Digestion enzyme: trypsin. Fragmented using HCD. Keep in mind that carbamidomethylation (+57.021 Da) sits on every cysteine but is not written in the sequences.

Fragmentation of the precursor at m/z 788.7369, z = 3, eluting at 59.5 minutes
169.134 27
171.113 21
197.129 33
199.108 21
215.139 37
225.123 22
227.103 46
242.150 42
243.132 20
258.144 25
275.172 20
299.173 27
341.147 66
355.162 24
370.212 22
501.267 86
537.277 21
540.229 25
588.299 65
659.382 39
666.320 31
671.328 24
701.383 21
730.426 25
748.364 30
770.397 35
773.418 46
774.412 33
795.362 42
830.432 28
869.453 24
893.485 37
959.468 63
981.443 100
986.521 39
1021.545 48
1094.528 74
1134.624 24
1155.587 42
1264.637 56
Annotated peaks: 501.27 y4, 341.15 internal PEN, 588.30 y5, 959.47 y8, 1155.59 y10, 215.14 a2, 770.40 b7, 748.36 y13^2, 830.43 y7, 258.14 y2-17, 540.23 b5-18, 671.33 b6, 869.45 b8, 355.16 internal PEQ, 225.12 b2-18, 701.38 y6, 275.17 y2, 243.13 b2
Top hit: EIEGELVVPENPVEEISPEQK
Confidence: firm, 99%
Formula: C103H166N24O39
Calculated monoisotopic mass: 2363.1744 Da
Mass error: +6.1 ppm
Share of listed intensity explained: 44%
Bonds covered: 11 of 20
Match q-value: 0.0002
Measured neutral mass: 2363.189 Da
Order taken from the database: E1-I2, E3-L6, P9-N11, P12-V13, P18-E19, Q20-K21
Likely co-fragmented peptide: AVLSAIQYAGLNSLR, 2+, precursor 788.45. Ions: 171.11 b2, 659.38 y6, 893.49 y8, 1021.55 y9, 1134.62 y10